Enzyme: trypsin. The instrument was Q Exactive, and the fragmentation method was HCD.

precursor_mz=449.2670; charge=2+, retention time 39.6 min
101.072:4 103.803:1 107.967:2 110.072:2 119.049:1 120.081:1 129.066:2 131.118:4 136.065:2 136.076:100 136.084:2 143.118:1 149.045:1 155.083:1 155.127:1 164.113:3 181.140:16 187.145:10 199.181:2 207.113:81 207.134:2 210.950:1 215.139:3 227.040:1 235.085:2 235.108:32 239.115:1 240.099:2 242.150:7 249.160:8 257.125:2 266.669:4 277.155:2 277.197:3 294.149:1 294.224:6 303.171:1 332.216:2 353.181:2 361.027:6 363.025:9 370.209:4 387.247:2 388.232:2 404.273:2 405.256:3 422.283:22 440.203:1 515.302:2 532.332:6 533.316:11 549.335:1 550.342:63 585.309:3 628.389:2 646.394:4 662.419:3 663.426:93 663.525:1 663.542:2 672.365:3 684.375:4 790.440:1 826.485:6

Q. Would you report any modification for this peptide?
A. Yes, the following: a heavy SILAC label on R7.

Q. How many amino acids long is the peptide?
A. 7 residues in total.

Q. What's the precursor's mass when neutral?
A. That works out to 896.519 Da: (m/z − 1.00728) × 2.

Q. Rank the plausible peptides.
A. {"AYLQQLR[Label:13C(6)]": 0.99}

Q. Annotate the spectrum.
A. 101.072 = immonium Q, 136.076 = immonium Y, 164.113 = y1-NH3, 181.140 = y1, 207.113 = a2, 235.108 = b2, 242.150 = internal LQ, 249.160 = internal YL-CO, 257.125 = internal QQ, 277.155 = internal YL, 277.197 = y2-NH3, 294.224 = y2, 332.216 = y5++, 370.209 = internal LQQ, 404.273 = y3-H2O, 405.256 = y3-NH3, 422.283 = y3, 532.332 = y4-H2O, 533.316 = y4-NH3, 550.342 = y4, 646.394 = y5-NH3, 663.426 = y5, 826.485 = y6

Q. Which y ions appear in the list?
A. y1, y2, y3, y4, y5 and y6.

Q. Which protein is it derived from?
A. Actin-related protein 2/3 complex subunit 3 (ARPC3, O15145), residues 131 to 137.

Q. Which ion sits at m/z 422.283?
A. m/z 422.283 is labelled y3, which refers to the last 3 residues (QLR), charge 1+.

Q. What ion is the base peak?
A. The ion immonium Y gives the peak at m/z 136.076; it corresponds to the immonium ion of tyrosine.